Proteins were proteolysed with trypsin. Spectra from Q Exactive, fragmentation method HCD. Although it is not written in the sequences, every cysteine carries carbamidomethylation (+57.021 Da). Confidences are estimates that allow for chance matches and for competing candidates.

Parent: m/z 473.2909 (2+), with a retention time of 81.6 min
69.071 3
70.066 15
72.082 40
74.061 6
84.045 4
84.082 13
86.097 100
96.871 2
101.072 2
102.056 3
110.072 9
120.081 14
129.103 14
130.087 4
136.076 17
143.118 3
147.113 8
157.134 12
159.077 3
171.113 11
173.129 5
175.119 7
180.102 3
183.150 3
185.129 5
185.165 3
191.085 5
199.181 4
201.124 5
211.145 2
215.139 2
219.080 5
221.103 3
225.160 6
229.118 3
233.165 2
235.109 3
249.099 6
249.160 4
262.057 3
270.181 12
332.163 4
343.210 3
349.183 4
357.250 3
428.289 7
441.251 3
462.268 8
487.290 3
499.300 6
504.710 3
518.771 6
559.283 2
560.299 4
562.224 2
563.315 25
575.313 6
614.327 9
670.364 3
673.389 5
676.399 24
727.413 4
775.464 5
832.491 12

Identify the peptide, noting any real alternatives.
- IGVLTLSSR (very strong)

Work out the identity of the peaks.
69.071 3 [?]
70.066 15 [?]
72.082 40 [immonium V]
74.061 6 [immonium T]
84.045 4 [?]
84.082 13 [?]
86.097 100 [immonium L/I]
96.871 2 [?]
101.072 2 [?]
102.056 3 [?]
110.072 9 [?]
120.081 14 [?]
129.103 14 [?]
130.087 4 [?]
136.076 17 [?]
143.118 3 [a2]
147.113 8 [?]
157.134 12 [?]
159.077 3 [?]
171.113 11 [b2]
173.129 5 [internal LS-CO]
175.119 7 [y1]
180.102 3 [?]
183.150 3 [?]
185.129 5 [?]
185.165 3 [?]
191.085 5 [?]
199.181 4 [?]
201.124 5 [internal LS]
211.145 2 [?]
215.139 2 [internal LT]
219.080 5 [?]
221.103 3 [?]
225.160 6 [?]
229.118 3 [?]
233.165 2 [?]
235.109 3 [?]
249.099 6 [?]
249.160 4 [?]
262.057 3 [?]
270.181 12 [b3]
332.163 4 [?]
343.210 3 [?]
349.183 4 [y3]
357.250 3 [?]
428.289 7 [?]
441.251 3 [?]
462.268 8 [y4]
487.290 3 [?]
499.300 6 [?]
504.710 3 [?]
518.771 6 [?]
559.283 2 [?]
560.299 4 [?]
562.224 2 [?]
563.315 25 [y5]
575.313 6 [?]
614.327 9 [?]
670.364 3 [?]
673.389 5 [?]
676.399 24 [y6]
727.413 4 [?]
775.464 5 [y7]
832.491 12 [y8]

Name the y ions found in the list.
y1, y3, y4, y5, y6, y7 and y8.